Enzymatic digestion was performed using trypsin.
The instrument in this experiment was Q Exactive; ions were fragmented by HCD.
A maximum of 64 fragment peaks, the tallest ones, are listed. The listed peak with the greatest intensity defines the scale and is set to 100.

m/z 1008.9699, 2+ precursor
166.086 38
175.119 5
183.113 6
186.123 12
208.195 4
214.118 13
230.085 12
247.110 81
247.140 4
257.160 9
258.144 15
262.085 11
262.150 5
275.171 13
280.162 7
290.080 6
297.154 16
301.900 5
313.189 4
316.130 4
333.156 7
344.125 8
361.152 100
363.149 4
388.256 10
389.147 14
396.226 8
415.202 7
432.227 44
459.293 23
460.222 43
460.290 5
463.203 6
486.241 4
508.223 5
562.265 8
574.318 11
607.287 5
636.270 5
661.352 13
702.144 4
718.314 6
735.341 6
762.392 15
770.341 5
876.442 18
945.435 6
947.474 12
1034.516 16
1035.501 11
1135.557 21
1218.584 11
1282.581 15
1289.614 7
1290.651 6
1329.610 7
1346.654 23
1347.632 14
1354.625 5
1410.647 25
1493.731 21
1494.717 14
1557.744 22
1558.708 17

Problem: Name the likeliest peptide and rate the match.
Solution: VM(+15.99)NVFGAM(+15.99)TSANTSDALQK
Match confidence: confident, 99%

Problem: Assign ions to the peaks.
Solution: y2 = 275.171, y3 = 388.256, y4 = 459.293, y5 = 574.318, y6 = 661.352, y7 = 762.392, y8 = 876.442, y9 = 947.474, y10 = 1034.516, y11 = 1135.557, y12 = 1282.581, y14 = 1410.647, y15 = 1557.744, b2 = 247.110, b3 = 361.152, b4 = 460.222, b5 = 607.287, b7 = 735.341, y2-H2O = 257.160, y2-NH3 = 258.144, y14-CH4SO = 1346.654, b2-CH4SO = 183.113, b3-CH4SO = 297.154, b3-NH3 = 344.125, b4-CH4SO = 396.226, b7-NH3 = 718.314, a3 = 333.156, a4 = 432.227, NV-CO internal = 186.123, NV internal = 214.118, M(+15.99)N internal = 262.085, ALQ internal = 313.189, M(+15.99)NVF internal = 508.223

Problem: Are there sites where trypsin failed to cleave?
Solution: Zero missed sites.

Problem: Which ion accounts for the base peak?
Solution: The peak at m/z 361.152 is the ion b3, which here means the first 3 residues (VMN), charge 1+.